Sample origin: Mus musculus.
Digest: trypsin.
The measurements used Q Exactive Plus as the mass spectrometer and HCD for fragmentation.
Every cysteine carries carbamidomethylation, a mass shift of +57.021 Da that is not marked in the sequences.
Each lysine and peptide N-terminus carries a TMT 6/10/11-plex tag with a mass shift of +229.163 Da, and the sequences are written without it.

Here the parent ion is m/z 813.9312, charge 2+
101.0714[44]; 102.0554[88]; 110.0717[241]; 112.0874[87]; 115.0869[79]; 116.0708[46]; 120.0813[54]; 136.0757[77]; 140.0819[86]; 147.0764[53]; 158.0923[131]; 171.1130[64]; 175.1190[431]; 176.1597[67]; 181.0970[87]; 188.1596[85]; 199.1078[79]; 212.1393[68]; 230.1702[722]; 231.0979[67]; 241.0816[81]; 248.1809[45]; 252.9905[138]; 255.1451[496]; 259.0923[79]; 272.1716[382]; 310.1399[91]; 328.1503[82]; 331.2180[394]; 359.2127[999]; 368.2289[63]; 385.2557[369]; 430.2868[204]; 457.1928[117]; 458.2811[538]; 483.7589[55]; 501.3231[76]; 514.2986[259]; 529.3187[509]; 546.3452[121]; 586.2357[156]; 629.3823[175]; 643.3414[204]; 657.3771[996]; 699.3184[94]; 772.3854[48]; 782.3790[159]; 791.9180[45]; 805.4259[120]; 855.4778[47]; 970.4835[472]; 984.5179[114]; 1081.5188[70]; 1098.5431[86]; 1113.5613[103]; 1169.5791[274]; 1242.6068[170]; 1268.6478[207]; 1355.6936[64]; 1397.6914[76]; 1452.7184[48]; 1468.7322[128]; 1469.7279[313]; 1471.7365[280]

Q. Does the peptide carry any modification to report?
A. Nope.

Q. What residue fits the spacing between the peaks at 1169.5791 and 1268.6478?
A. The two peaks differ by 99.0687; this matches valine (V), residue mass 99.0684.

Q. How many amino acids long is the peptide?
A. It has 12 residues.

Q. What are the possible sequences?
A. EVAQPTEEELPR
Certainty: 0.99
Other candidates: none close

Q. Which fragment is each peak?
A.
| m/z | ion |
|---|---|
| 359.2127 | b(1) |
| 657.3771 | b(4) |
| 230.1702 | cleaved tag |
| 458.2811 | b(2) |
| 529.3187 | b(3) |
| 255.1451 | y(2)-NH3 |
| 970.4835 | y(8) |
| 175.1190 | y(1) |
| 331.2180 | a(1) |
| 272.1716 | y(2) |
| 385.2557 | y(3) |
| 1169.5791 | y(10) |
| 514.2986 | y(4) |
| 1268.6478 | y(11) |
| 430.2868 | a(2) |
| 643.3414 | y(5) |
| 629.3823 | a(4) |
| 1242.6068 | b(9) |
| 586.2357 | internal PTEEE |
| 158.0923 | y(1)-NH3 |
| 457.1928 | internal PTEE |
| 984.5179 | b(7) |
| 1113.5613 | b(8) |
| 699.3184 | internal PTEEEL |
| 310.1399 | internal PTE-H2O |
| 102.0554 | imm(E) |
| 181.0970 | internal PT-H2O |
| 112.0874 | imm(R-NH3) |
| 1098.5431 | y(9) |
| 328.1503 | internal PTE |
| 241.0816 | internal EE-H2O |
| 259.0923 | internal EE |
| 199.1078 | internal PT |
| 501.3231 | a(3) |
| 1081.5188 | y(9)-NH3 |
| 231.0979 | internal TE |
| 1355.6936 | b(10) |
| 171.1130 | internal VA |
| 368.2289 | y(3)-NH3 |
| 772.3854 | y(6) |
| 855.4778 | b(6) |
| 101.0714 | imm(Q) |

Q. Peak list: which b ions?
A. b1, b2, b3, b4, b6, b7, b8, b9 and b10.

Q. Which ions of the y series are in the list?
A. y1, y2, y3, y4, y5, y6, y8, y9, y10 and y11.

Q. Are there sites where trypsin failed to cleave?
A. It has none.